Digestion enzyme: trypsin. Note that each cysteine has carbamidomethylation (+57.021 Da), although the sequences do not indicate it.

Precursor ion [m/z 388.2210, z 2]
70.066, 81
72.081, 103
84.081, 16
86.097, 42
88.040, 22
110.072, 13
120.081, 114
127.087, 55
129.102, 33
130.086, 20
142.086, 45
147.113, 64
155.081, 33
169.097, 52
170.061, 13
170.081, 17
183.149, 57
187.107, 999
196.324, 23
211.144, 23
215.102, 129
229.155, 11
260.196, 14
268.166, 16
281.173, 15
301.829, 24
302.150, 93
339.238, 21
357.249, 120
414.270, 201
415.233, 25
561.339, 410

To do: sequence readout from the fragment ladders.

The precursor, m/z 388.2210 with charge state 2+, has neutral mass 774.427 Da.

Here is the y series, read from the C-terminus and starting from water plus a proton (19.018):
y1 147.113: +128.095 = K
y2 260.196: +113.083 = L/I
y3 357.249: +97.053 = P
y4 414.270: +57.021 = G
y5 561.339: +147.069 = F
The gap from the last y ion to the whole peptide (MH+) is 214.10, which corresponds to a mass that would fit D + V

Together the steps give [214.10 Da]FGPLK, with each open stretch written as its mass. Any L could be I.

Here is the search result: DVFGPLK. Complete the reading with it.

214.10 Da is DV, whose residues add up to 214.095.
The whole peptide comes to 774.428 Da, against 774.427 measured.

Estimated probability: 99%
Peak identities: 70.066 = imm(P) | 72.081 = imm(V) | 84.081 = imm(K-NH3) | 86.097 = imm(L/I) | 88.040 = a1 | 120.081 = imm(F) | 127.087 = int(GP-CO) | 129.102 = y1-H2O | 130.086 = y1-NH3 | 147.113 = y1 | 155.081 = int(GP) | 183.149 = int(PL-CO) | 187.107 = a2 | 211.144 = int(PL) | 215.102 = b2 | 260.196 = y2 | 268.166 = int(GPL) | 281.173 = y5²⁺ | 302.150 = int(FGP) | 339.238 = y3-H2O | 357.249 = y3 | 414.270 = y4 | 415.233 = int(FGPL) | 561.339 = y5